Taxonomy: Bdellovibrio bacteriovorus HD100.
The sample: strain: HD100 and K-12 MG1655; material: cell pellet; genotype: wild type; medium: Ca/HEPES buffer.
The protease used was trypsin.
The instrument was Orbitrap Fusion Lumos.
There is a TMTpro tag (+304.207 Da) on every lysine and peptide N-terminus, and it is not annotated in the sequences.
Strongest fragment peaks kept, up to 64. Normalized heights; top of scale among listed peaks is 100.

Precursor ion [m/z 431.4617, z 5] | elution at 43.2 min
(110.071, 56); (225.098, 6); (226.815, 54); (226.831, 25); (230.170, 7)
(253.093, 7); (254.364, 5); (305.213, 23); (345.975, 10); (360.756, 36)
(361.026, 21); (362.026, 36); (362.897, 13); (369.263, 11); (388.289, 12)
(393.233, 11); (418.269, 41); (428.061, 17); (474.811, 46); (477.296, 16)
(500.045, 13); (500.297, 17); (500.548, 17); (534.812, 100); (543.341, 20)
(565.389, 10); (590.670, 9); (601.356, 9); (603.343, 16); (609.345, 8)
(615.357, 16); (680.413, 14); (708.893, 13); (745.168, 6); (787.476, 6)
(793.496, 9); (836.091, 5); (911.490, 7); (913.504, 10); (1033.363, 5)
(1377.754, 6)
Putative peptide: KSEDHIDLKR
ID confidence: confident
Precursor error: -3.0 ppm
Bonds covered: 6 of 9
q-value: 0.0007
Protein match: Lon protease 2 (lon2, Q6MGP8)
Position in protein: 311-320
Taxon: Bdellovibrio bacteriovorus
Precursor neutral mass: 2152.272 Da
Order taken from the database: S2-E3, L8-R10
Explained peaks:
(110.071, 56) = imm(H); (225.098, 6) = int(DH-28); (226.815, 54) = unknown; (226.831, 25) = unknown; (230.170, 7) = unknown
(253.093, 7) = int(DH); (254.364, 5) = unknown; (305.213, 23) = whole tag; (345.975, 10) = unknown; (360.756, 36) = y3^2
(361.026, 21) = unknown; (362.026, 36) = unknown; (362.897, 13) = unknown; (369.263, 11) = b1^2; (388.289, 12) = unknown
(393.233, 11) = unknown; (418.269, 41) = y4^2; (428.061, 17) = p-17^5; (474.811, 46) = y5^2; (477.296, 16) = b3^2
(500.045, 13) = unknown; (500.297, 17) = unknown; (500.548, 17) = unknown; (534.812, 100) = b4^2; (543.341, 20) = y6^2
(565.389, 10) = unknown; (590.670, 9) = unknown; (601.356, 9) = unknown; (603.343, 16) = b5^2; (609.345, 8) = unknown
(615.357, 16) = unknown; (680.413, 14) = unknown; (708.893, 13) = y9^2; (745.168, 6) = unknown; (787.476, 6) = unknown
(793.496, 9) = unknown; (836.091, 5) = unknown; (911.490, 7) = unknown; (913.504, 10) = unknown; (1033.363, 5) = unknown
(1377.754, 6) = unknown